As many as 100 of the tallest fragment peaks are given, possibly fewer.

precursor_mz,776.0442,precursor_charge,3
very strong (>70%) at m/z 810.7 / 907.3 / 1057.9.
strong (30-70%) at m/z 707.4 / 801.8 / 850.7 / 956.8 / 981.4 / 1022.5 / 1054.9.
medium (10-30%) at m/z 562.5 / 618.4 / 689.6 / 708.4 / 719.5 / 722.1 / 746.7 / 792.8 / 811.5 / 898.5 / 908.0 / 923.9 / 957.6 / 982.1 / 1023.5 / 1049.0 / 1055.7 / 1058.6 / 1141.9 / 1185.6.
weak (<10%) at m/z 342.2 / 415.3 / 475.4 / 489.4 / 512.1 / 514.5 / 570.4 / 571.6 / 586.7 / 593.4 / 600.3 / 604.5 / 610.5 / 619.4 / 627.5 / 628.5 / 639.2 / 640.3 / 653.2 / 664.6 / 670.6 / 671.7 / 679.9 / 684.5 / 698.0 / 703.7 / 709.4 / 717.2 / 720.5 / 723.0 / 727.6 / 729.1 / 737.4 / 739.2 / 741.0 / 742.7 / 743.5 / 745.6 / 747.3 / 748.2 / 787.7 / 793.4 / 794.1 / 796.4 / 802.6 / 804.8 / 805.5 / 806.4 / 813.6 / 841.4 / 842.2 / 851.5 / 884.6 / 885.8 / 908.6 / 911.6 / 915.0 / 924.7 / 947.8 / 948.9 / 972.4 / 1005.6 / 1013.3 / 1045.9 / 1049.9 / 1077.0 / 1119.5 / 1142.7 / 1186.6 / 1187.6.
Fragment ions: [(415.3, "b4"), (475.4, "y4"), (514.5, "b5"), (562.5, "b11-H2O²⁺"), (604.5, "y5"), (627.5, "b6"), (719.5, "y6"), (720.5, "y6 iso1"), (722.1, "y12²⁺"), (739.2, "b14²⁺"), (792.8, "y14²⁺"), (813.6, "b8"), (850.7, "y15²⁺"), (884.6, "b9"), (885.8, "b9 iso1"), (907.3, "y8 or y16²⁺"), (956.8, "y17²⁺"), (1022.5, "y9"), (1023.5, "y9 iso1"), (1057.9, "y19²⁺"), (1185.6, "y10"), (1186.6, "y10 iso1")]
ID: LVAMVLDAATRYN(+0.98)GMDETAQR
Est. probability: 35%
Neutral mass: 2325.111 Da

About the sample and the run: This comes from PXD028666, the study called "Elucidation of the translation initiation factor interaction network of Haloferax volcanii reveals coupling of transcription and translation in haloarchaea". Biological source: Haloferax volcanii. The sample: material: cytoplasmic extract, nickel affinity eluate; extract: His6-tag co-affinity isolation, tryptic digest. Peptides were produced with trypsin as the protease. MS instrument: LTQ Orbitrap Velos | fragmentation: CID. Fragment masses are of low resolution, good to about 0.5 m/z.